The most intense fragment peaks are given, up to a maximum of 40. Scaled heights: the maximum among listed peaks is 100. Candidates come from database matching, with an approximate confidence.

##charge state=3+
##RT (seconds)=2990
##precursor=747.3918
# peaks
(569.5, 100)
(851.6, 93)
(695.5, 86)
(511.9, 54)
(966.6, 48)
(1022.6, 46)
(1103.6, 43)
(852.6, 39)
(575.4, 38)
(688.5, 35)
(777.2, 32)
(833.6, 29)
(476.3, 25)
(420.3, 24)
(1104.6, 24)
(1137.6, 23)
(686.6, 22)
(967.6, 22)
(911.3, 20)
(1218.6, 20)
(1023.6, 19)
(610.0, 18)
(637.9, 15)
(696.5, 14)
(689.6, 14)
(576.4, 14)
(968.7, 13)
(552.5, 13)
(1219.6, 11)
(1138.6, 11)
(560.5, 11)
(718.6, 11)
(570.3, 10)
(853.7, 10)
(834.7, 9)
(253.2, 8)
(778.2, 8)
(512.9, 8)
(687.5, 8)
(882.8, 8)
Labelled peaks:
  420.3 b1+
  476.3 y4+
  511.9 b6++
  552.5 y9++
  569.5 b7++
  575.4 y5+
  610.0 y10++
  637.9 b8++
  686.6 b9-H2O++
  688.5 y6+
  689.6 y6+ isotope
  695.5 b9++ or a3+
  777.2 b10++
  833.6 b11++ or y7-H2O+
  851.6 y7+
  852.6 y7+ isotope
  882.8 b12++
  911.3 y15++
  966.6 y8+
  967.6 y8+ isotope
  1022.6 b6+
  1023.6 b6+ isotope
  1103.6 y9+
  1104.6 y9+ isotope
  1137.6 b7+
  1138.6 b7+ isotope
  1218.6 y10+
  1219.6 y10+ isotope
Rank 1: (itraq8)-DRFAIDDHDYLVSLTR
Chance of being right: 99%
Close rivals: none found
PTMs: an iTRAQ 8-plex tag on the N-terminus; Elemental formula: C92[13C]7H154N27[15N]O31; Mass error: -0.2 ppm; Share of listed intensity explained: 88%; Cleavages seen: 8 of 15; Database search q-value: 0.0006; Protein match: Phosphatidylinositol 5-phosphate 4-kinase type-2 gamma (Pip4k2c, O88370); Protein positions: 113-128; Observed mass: 2239.154 Da

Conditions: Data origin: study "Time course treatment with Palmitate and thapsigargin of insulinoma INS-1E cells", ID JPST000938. Species of origin: Rattus rattus. Sample details: material: INS-1E insulinoma cells; strain: INS-1E. The protease here was trypsin. Data were collected with CID fragmentation on LTQ Orbitrap Velos. MS2 resolution: low (0.5 m/z tolerance).